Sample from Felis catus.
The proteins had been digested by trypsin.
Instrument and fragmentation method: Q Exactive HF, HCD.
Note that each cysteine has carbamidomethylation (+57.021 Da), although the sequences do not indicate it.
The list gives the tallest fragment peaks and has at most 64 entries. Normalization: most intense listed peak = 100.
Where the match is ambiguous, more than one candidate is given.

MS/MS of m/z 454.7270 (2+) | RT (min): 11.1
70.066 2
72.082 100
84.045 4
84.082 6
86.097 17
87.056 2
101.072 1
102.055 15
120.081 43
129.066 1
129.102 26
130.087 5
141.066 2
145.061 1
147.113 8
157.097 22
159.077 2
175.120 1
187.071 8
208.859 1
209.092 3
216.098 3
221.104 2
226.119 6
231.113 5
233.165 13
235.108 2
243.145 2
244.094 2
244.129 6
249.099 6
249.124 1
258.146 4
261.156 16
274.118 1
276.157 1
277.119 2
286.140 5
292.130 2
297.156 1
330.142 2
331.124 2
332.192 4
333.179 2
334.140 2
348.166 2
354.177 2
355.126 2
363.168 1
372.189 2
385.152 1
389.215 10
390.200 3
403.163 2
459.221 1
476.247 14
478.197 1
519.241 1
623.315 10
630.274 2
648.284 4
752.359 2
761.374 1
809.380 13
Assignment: FIEENEK
Certainty: confident
Calculated monoisotopic mass: 907.4287 Da; Precursor error: +11.8 ppm; Matched intensity: 40%; Source protein: Neural cell adhesion molecule 2 (NCAM2, A0ABI7WEP8); Protein positions: 263-269; Species: Felis catus; Measured neutral mass: 907.439 Da
Interpreted peaks: 120.081 Imm-F, 129.102 y1-H2O, 86.097 Imm-L/I, 261.156 b2, 102.055 Imm-E, 233.165 a2, 147.113 y1, 84.082 Imm-K-NH3, 130.087 y1-NH3, 648.284 y5, 84.045 Imm-E-H2O, 258.146 y2-H2O, 390.200 b3, 630.274 y5-H2O, 243.145 b2-H2O, 372.189 b3-H2O, 87.056 Imm-N, 276.157 y2, 761.374 y6, 519.241 b4